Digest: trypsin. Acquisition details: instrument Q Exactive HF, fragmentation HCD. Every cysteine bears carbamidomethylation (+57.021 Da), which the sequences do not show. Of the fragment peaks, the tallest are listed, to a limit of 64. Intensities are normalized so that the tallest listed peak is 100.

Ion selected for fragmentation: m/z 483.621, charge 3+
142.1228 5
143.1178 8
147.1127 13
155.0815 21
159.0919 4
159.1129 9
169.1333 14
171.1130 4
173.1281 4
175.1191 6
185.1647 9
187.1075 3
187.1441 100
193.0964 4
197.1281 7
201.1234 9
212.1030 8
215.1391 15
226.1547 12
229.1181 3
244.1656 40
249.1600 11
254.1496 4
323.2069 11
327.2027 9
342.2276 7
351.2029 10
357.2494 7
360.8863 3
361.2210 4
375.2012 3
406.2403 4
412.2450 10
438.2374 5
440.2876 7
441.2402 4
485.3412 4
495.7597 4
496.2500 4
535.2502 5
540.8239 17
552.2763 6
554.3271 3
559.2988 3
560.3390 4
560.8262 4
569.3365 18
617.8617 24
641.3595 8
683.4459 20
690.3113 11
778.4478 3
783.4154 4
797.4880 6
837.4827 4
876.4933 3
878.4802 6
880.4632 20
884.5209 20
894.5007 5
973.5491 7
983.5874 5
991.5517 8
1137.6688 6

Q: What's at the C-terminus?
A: K, lysine.

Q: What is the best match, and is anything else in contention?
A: TLPGPVSNPTKLPK
Confidence: 0.99

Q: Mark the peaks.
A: y1 = 147.1127 | y2 = 244.1656 | y3 = 357.2494 | y4 = 485.3412 | y6 = 683.4459 | y6^2 = 342.2276 | y7 = 797.4880 | y8 = 884.5209 | y9 = 983.5874 | y10^2 = 540.8239 | y11 = 1137.6688 | y11^2 = 569.3365 | y12^2 = 617.8617 | y12^3 = 412.2450 | b2 = 215.1391 | y2-18 = 226.1547 | y11-17^2 = 560.8262 | b2-18 = 197.1281 | b4-18 = 351.2029 | a2 = 187.1441 | internal-PG = 155.0815 | internal-VS-28 = 159.1129 | internal-VS = 187.1075 | internal-NP = 212.1030 | internal-GPV = 254.1496 | internal-PTK = 327.2027 | internal-PGPVS = 438.2374 | internal-PTKL = 440.2876 | internal-PGPVSN = 552.2763